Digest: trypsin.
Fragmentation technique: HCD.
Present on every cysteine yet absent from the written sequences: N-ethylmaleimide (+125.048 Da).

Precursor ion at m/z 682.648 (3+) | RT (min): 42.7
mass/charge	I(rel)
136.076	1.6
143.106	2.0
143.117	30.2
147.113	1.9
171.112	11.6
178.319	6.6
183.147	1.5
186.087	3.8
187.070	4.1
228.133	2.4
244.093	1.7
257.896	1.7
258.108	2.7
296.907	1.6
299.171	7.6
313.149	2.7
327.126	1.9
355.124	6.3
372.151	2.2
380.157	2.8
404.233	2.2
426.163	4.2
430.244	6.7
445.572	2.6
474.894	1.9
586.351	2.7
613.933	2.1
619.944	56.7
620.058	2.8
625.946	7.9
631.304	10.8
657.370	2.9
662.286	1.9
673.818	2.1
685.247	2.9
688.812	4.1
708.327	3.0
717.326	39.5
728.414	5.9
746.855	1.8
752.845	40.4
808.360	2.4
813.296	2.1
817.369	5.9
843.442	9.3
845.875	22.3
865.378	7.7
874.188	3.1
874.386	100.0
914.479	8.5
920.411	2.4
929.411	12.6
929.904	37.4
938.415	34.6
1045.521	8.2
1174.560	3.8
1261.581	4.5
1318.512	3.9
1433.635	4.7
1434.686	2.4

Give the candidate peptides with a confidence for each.
1. AVQGGEAGDSEMADAARPWK | 99%

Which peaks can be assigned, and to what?
  143.117 a2
  147.113 y1
  171.112 b2
  186.087 internal QG
  187.070 internal GE
  228.133 internal VQ
  244.093 internal GGE
  258.108 internal GEA
  299.171 b3
  372.151 internal QGGE
  430.244 y3
  586.351 y4
  625.946 y18(3+)
  631.304 y11(2+)
  688.812 y12(2+)
  708.327 y13-H2O(2+)
  717.326 y13(2+)
  728.414 y6
  752.845 y14(2+)
  808.360 y15-H2O(2+)
  817.369 y15(2+)
  843.442 y7
  845.875 y16(2+)
  865.378 y17-H2O(2+)
  874.386 y17(2+)
  914.479 y8
  929.411 y18-H2O(2+)
  929.904 y18-NH3(2+)
  938.415 y18(2+)
  1045.521 y9
  1174.560 y10
  1261.581 y11
  1318.512 b14
  1433.635 y13